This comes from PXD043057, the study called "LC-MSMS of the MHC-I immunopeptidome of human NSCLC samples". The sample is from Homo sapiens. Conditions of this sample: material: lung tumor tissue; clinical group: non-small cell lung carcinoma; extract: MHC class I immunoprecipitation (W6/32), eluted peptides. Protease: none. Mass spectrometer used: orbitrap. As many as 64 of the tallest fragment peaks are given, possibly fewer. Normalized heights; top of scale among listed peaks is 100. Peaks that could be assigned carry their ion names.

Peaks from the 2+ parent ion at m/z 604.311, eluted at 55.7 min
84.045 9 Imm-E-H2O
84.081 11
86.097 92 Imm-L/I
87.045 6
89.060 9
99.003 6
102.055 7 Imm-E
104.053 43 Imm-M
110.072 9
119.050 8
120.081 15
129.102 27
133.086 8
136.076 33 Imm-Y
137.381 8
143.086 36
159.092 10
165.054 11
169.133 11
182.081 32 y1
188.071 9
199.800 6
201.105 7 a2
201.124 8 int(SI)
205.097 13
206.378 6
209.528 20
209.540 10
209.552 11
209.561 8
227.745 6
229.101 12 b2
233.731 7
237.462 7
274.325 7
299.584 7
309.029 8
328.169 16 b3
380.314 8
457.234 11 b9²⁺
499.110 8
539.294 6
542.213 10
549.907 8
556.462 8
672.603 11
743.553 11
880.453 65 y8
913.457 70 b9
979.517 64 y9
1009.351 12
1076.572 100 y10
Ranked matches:
  MPVAAREASIY	99%
PTMs: none | Molecular formula: C53H86N14O16S | Calculated mass: 1206.6067 Da | Cleavages seen: 5 of 10 | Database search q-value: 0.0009 | Precursor neutral mass: 1206.607 Da | Order not fixed by the main ion series: A4-S9